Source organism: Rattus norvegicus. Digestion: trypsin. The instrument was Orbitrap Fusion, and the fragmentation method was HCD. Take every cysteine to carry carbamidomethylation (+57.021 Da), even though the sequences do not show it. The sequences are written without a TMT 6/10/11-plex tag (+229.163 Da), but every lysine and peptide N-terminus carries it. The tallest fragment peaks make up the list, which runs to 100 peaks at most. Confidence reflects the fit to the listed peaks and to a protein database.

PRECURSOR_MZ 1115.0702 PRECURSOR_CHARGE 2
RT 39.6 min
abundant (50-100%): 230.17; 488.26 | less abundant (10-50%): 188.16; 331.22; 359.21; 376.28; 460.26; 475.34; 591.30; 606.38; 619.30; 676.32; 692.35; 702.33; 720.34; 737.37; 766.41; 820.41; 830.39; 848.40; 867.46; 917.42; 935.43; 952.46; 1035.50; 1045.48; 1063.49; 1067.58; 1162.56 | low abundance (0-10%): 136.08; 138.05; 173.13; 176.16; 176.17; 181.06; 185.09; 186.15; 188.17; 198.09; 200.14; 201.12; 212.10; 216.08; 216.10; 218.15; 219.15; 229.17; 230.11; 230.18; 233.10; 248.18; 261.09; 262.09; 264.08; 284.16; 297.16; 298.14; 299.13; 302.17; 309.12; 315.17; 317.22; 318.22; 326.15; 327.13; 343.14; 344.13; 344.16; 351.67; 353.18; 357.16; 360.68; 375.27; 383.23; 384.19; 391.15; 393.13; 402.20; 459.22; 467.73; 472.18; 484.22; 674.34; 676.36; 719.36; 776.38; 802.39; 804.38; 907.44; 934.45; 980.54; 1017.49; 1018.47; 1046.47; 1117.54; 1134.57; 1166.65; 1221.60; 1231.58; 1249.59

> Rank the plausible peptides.
EEMTQSQVSITCMVK
Confidence: near certain

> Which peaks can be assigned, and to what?
376.28 → y1+
475.34 → y2+
606.38 → y3+
766.41 → y4+
867.46 → y5+
980.54 → y6+
1067.58 → y7+
1166.65 → y8+
359.21 → b1+
488.26 → b2+
619.30 → b3+
720.34 → b4+
848.40 → b5+
935.43 → b6+
1063.49 → b7+
1162.56 → b8+
1249.59 → b9+
702.33 → b4-H2O+
830.39 → b5-H2O+
917.42 → b6-H2O+
1045.48 → b7-H2O+
1046.47 → b7-NH3+
1231.58 → b9-H2O+
331.22 → a1+
460.26 → a2+
591.30 → a3+
692.35 → a4+
820.41 → a5+
907.44 → a6+
1035.50 → a7+
1134.57 → a8+
1221.60 → a9+
173.13 → int SI-CO
198.09 → int QS-H2O
201.12 → int SI
212.10 → int TQ-H2O
216.10 → int QS
230.11 → int TQ
233.10 → int MT
261.09 → int EM
262.09 → int TC
284.16 → int SIT-H2O
297.16 → int SQV-H2O
302.17 → int SIT
315.17 → int SQV
326.15 → int QSQ-H2O
344.16 → int QSQ
391.15 → int CMV
393.13 → int TCM
402.20 → int SQVS
230.17 → whole tag